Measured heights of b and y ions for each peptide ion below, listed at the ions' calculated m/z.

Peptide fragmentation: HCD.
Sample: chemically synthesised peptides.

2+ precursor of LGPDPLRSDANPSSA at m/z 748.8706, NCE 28
177.087; 20 (y2) | 361.172; 110 (y4)
383.193; 30 (b4) | 568.788; 40 (b11(2+))
617.315; 20 (b12(2+)) | 660.831; 20 (b13(2+))
663.818; 20 (y13(2+)) | 749.430; 999 (b7)
1022.527; 10 (b10) | 1114.549; 30 (y11)
1136.569; 120 (b11)

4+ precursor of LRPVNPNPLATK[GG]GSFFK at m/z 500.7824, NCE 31
147.113; 110 (y1) | 270.192; 70 (b2)
290.682; 90 (b5(2+)) | 294.181; 70 (y2)
339.208; 40 (b6(2+)) | 396.230; 30 (b7(2+))
403.892; 10 (y10(3+)) | 414.224; 30 (y6(2+))
441.250; 30 (y3) | 444.756; 20 (b8(2+))
464.748; 50 (y7(2+)) | 466.314; 160 (b4)
500.267; 40 (y8(2+)) | 528.282; 50 (y4)
556.809; 30 (y9(2+)) | 580.357; 999 (b5)
585.303; 250 (y5) | 605.335; 609 (y10(2+))
662.356; 30 (y11(2+)) | 710.883; 50 (y12(2+))
791.452; 90 (b7) | 827.441; 50 (y6)
928.489; 90 (y7) | 999.526; 170 (y8)
1112.610; 40 (y9) | 1209.663; 40 (y10)

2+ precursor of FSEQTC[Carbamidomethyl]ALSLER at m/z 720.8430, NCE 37
175.119; 589 (y1) | 235.108; 250 (b2)
304.162; 170 (y2) | 364.150; 70 (b3)
417.246; 210 (y3) | 424.718; 20 (y7(2+))
492.209; 30 (b4) | 504.278; 839 (y4)
593.257; 20 (b5) | 617.362; 579 (y5)
688.399; 649 (y6) | 848.429; 879 (y7)
949.477; 999 (y8) | 1077.536; 370 (y9)
1206.578; 170 (y10) | 1293.610; 120 (y11)

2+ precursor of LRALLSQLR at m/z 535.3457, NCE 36
175.119; 500 (y1) | 270.192; 150 (b2)
288.203; 50 (y2) | 327.719; 20 (b6(2+))
341.230; 50 (b3) | 391.748; 20 (b7(2+))
416.262; 40 (y3) | 454.314; 90 (b4)
478.804; 100 (y8(2+)) | 503.294; 230 (y4)
567.398; 230 (b5) | 616.378; 320 (y5)
654.430; 170 (b6) | 729.462; 260 (y6)
782.488; 440 (b7) | 800.499; 999 (y7)
895.572; 140 (b8)

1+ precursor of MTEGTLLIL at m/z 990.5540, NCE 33
233.095; 656 (b2) | 245.186; 343 (y2)
358.270; 31 (y3) | 362.138; 406 (b3)
419.159; 375 (b4) | 520.207; 656 (b5)
633.291; 999 (b6) | 746.375; 531 (b7)
859.459; 31 (b8)

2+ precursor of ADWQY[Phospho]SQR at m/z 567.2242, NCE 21
175.119; 40 (y1) | 187.071; 40 (b2)
303.178; 20 (y2) | 373.151; 90 (b3)
381.153; 30 (y5(2+)) | 390.210; 100 (y3)
474.192; 999 (y6(2+)) | 501.209; 70 (b4)
531.706; 120 (y7(2+)) | 633.239; 400 (y4)
761.298; 260 (y5) | 831.271; 10 (b6)
947.377; 80 (y6) | 959.329; 10 (b7)

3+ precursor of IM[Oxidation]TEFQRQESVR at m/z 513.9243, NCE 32
175.119; 60 (y1) | 261.127; 50 (b2)
361.219; 50 (y3) | 387.714; 20 (y6(2+))
451.744; 30 (y7(2+)) | 490.262; 10 (y4)
525.278; 160 (y8(2+)) | 589.799; 140 (y9(2+))
618.321; 80 (y5) | 640.323; 999 (y10(2+))
713.841; 350 (y11(2+))